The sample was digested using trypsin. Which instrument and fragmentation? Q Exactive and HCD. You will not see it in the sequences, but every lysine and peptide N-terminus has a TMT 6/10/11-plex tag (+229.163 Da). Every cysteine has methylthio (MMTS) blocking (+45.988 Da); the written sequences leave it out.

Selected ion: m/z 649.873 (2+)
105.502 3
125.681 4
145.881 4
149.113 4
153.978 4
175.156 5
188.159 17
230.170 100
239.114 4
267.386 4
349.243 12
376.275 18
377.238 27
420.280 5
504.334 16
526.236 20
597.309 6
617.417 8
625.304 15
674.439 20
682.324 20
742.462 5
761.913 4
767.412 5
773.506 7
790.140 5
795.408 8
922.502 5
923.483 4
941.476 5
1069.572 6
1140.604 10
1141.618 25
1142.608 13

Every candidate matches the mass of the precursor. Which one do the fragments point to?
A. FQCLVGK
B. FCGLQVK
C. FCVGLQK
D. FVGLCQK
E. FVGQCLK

Option C.

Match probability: 99%
Ion assignments: y1 at 376.275 | y2 at 504.334 | y3 at 617.417 | y4 at 674.439 | y5 at 773.506 | y6 at 922.502 | b1 at 377.238 | b2 at 526.236 | b3 at 625.304 | b4 at 682.324 | b5 at 795.408 | a1 at 349.243 | a3 at 597.309 | a5 at 767.412 | intact tag at 230.170